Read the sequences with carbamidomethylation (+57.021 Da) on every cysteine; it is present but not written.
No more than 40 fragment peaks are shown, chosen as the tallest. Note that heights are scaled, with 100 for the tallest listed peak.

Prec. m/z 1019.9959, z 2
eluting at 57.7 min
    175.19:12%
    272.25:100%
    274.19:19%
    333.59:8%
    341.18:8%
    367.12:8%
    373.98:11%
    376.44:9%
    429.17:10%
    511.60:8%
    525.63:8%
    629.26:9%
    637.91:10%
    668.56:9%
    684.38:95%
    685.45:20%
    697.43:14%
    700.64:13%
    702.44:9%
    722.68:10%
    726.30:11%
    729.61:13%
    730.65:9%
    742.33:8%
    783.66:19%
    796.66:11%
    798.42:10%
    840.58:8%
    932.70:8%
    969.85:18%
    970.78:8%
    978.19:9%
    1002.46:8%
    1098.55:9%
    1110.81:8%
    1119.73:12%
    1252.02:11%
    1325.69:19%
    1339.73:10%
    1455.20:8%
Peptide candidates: {"LVQNMQVQEGEVPAEDPR": 0.90}
Modifications: none
From protein: Septicolysin (DR_1979, Q9RSZ0)
Protein's organism: Deinococcus radiodurans
Measured neutral mass: 2037.977 Da
Residues whose order the peaks leave open: L1-Q3, N4-Q6, V7-Q8, E9-V12, P13-D16
Explained peaks: 175.19 = y1, 272.25 = y2, 684.38 = y6, 1098.55 = y10, 1325.69 = y12, 341.18 = b3, 697.43 = b6-NH3, 685.45 = y6 isotope

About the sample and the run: The biological source of the sample is Deinococcus radiodurans R1 = ATCC 13939 = DSM 20539. Recorded for this sample: strain: R1 (ATCC 13939); material: whole-cell lysate; genotype: wild type; treatment: 8-oxoG-modified RNA bait; medium: TGY; time: harvested at OD600 0.8; extract: RNA affinity pull-down eluate. Protease: trypsin. Which fragmentation method? HCD. The fragment scans are low resolution (about ±0.5 m/z).